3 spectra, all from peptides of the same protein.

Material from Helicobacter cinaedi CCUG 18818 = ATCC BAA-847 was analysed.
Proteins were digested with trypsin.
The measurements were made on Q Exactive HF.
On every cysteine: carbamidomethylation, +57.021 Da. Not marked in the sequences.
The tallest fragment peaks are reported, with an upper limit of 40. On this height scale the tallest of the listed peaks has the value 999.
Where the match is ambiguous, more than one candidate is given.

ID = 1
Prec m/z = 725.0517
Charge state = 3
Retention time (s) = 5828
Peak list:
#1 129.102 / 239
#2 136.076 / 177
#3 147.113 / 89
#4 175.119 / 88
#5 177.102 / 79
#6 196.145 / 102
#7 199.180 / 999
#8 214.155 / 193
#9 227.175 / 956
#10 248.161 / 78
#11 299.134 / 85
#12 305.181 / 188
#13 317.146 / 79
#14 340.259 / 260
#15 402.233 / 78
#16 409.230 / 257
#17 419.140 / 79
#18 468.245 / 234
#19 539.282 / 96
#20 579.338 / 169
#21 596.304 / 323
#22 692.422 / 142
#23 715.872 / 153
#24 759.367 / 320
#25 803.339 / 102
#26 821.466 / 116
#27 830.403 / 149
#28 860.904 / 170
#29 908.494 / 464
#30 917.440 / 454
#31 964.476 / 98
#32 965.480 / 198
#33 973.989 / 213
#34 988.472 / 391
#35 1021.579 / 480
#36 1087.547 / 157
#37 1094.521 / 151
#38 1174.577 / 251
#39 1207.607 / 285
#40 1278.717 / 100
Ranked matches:
#1 ILLLSDTDKSVASAYGAYGTK [99%]
Peak annotations:
mz,ion
147.11,y1
248.16,y2
305.18,y3
468.25,y4
539.28,y5
596.30,y6
759.37,y7
830.40,y8
917.44,y9
988.47,y10
1087.55,y11
1174.58,y12
860.90,y17²⁺
973.99,y19²⁺
227.18,b2
340.26,b3
129.10,y1-H2O
965.48,y19-NH3²⁺
199.18,a2
419.14,internal SDTD
136.08,Imm-Y
Probably co-isolated: TASGILSELGLPHR, charge 2, m/z 725.90; its peaks: y1 175.12, b4 317.15, y3 409.23, y5 579.34, y6 692.42, y7 821.47, y8 908.49, y9 1021.58, y12 1278.72

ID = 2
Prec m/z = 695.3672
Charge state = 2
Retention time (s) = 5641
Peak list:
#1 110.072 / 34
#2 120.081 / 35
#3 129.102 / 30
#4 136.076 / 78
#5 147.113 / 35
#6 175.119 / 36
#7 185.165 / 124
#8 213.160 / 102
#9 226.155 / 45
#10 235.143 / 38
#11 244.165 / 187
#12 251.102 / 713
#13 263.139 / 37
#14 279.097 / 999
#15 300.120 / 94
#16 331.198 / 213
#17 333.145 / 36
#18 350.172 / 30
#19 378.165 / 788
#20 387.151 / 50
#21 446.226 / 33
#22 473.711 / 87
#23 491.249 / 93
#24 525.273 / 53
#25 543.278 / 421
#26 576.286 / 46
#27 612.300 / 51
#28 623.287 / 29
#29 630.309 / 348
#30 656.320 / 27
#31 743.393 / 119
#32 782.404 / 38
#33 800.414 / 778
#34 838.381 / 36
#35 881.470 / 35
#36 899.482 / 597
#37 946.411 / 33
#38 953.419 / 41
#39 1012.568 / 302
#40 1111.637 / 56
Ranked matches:
#1 DYVIVGISPDSPK [99%]
Peak annotations:
mz,ion
147.11,y1
244.17,y2
331.20,y3
446.23,y4
543.28,y5
630.31,y6
743.39,y7
800.41,y8
899.48,y9
1012.57,y10
1111.64,y11
279.10,b2
378.17,b3
491.25,b4
129.10,y1-H2O
226.16,y2-H2O
612.30,y6-H2O
782.40,y8-H2O
881.47,y9-H2O
251.10,a2
350.17,a3
185.17,internal VI-CO
213.16,internal VI
235.14,internal YV-CO
263.14,internal YV
300.12,internal SPD
387.15,internal SPDS
136.08,Imm-Y

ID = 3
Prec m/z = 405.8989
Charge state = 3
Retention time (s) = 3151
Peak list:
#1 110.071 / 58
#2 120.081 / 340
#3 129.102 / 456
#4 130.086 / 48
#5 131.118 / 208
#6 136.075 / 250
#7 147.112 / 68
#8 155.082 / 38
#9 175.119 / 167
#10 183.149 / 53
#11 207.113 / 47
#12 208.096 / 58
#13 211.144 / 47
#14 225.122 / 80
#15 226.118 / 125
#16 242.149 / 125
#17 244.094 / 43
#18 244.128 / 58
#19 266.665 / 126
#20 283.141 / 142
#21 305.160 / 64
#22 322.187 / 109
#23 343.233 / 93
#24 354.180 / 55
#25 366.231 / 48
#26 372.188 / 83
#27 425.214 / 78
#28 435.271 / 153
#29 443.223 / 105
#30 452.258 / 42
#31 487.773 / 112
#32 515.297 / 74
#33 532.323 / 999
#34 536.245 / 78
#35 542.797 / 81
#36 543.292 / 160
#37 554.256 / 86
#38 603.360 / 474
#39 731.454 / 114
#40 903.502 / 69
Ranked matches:
#1 LQAGDKAPLFR [99%]
Peak annotations:
mz,ion
175.12,y1
322.19,y2
435.27,y3
532.32,y4
266.67,y4²⁺
603.36,y5
731.45,y6
366.23,y6²⁺
903.50,y8
452.26,y8²⁺
487.77,y9²⁺
242.15,b2
305.16,y2-NH3
515.30,y4-NH3
542.80,y10-H2O²⁺
543.29,y10-NH3²⁺
225.12,b2-NH3
183.15,internal PL-CO
211.14,internal PL
244.09,internal AGD
244.13,internal DK
372.19,internal AGDK
120.08,Imm-F

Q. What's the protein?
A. Putative peroxiredoxin bcp (bcp, A0AAI8MKG1).

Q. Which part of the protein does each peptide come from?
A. LQAGDKAPLFR (3-13), DYVIVGISPDSPK (63-75), ILLLSDTDKSVASAYGAYGTK (88-108).

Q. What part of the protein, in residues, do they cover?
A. The sequence coverage is 45 of 152 residues, equal to 30%.